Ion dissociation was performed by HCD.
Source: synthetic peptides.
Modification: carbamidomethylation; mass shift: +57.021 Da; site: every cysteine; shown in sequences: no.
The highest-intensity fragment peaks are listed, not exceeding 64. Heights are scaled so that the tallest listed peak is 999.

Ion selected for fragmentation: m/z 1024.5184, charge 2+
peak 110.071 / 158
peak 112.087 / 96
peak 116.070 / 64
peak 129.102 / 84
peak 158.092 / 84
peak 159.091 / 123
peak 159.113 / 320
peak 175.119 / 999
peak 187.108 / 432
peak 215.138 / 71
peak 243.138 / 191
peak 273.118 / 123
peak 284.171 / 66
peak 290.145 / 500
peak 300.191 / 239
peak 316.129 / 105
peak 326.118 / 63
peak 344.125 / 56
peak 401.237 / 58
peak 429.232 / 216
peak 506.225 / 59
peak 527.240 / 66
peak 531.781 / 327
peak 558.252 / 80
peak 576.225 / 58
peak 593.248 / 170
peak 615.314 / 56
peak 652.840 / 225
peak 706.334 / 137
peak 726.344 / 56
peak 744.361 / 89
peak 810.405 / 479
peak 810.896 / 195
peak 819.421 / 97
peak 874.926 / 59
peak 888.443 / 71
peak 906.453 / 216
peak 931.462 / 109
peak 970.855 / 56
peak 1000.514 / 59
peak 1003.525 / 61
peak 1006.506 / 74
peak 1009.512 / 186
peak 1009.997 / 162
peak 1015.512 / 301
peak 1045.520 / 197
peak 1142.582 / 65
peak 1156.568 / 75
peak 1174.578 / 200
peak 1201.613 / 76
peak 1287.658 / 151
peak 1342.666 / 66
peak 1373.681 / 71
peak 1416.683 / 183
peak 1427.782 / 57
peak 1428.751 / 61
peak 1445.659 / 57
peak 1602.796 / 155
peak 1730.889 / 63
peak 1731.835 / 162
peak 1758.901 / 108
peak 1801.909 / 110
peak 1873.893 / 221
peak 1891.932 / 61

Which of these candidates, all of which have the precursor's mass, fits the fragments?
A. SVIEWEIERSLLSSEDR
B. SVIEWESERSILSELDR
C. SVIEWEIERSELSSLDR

A (SVIEWEIERSLLSSEDR). A count of matched b and y ions gives 20 for A, 13 for B and 17 for C.

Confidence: secure
Marked peaks:
* 175.119 = y1
* 290.145 = y2
* 506.225 = y4
* 593.248 = y5
* 706.334 = y6
* 819.421 = y7
* 906.453 = y8
* 531.781 = y9^2
* 652.840 = y11^2
* 810.405 = y13^2
* 874.926 = y14^2
* 931.462 = y15^2
* 187.108 = b2
* 300.191 = b3
* 429.232 = b4
* 615.314 = b5
* 744.361 = b6
* 1142.582 = b9
* 1758.901 = b15
* 1873.893 = b16
* 158.092 = y1-17
* 273.118 = y2-17
* 576.225 = y5-17
* 888.443 = y8-18
* 1045.520 = y9-17
* 1174.578 = y10-17
* 1287.658 = y11-17
* 1416.683 = y12-17
* 1602.796 = y13-17
* 1731.835 = y14-17
* 726.344 = b6-18
* 159.113 = a2
* 401.237 = a4
* 1730.889 = a15
* 1015.512 = parent-18^2
* 316.129 = EW internal
* 558.252 = IEWE internal
* 112.087 = imm. R-17
* 159.091 = imm. W